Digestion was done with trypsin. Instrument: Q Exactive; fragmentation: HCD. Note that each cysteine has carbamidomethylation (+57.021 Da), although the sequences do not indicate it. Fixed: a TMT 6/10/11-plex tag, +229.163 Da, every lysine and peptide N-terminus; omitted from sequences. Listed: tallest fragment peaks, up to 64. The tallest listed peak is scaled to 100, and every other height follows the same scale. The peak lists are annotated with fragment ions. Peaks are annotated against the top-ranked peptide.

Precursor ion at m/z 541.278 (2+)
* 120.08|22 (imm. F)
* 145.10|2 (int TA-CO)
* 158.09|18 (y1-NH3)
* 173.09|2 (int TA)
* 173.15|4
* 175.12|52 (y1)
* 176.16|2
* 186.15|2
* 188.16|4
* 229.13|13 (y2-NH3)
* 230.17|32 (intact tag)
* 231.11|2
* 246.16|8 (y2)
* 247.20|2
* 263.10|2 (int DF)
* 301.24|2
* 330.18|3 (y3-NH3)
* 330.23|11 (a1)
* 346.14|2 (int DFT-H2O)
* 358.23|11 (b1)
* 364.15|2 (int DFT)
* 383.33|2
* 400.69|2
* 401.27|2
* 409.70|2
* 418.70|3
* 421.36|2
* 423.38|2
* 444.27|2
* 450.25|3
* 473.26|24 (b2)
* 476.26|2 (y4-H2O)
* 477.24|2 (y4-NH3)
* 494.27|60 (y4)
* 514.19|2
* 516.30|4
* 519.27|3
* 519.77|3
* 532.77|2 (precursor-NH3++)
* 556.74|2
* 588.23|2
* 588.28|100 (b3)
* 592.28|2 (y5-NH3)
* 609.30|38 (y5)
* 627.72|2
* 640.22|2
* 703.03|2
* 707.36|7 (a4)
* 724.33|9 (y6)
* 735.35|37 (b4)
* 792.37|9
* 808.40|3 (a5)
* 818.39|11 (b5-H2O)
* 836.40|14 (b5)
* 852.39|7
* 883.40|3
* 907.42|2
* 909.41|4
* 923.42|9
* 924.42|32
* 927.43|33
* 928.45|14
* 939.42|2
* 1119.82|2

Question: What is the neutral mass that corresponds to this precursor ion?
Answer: 1080.541 Da. Working: subtract the proton mass 1.00728 from the m/z, then multiply by 2.

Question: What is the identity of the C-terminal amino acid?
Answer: It is arginine (R).

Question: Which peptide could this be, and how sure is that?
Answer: QDDFTAR
Match probability: 0.99

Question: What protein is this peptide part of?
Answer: Glutathione synthetase (GSS, P48637), residues 96 to 102.

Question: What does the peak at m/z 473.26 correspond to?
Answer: Identity of m/z 473.26: b2 - the first 2 residues (QD), charge 1+.

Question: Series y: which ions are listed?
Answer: y1, y2, y4, y5 and y6.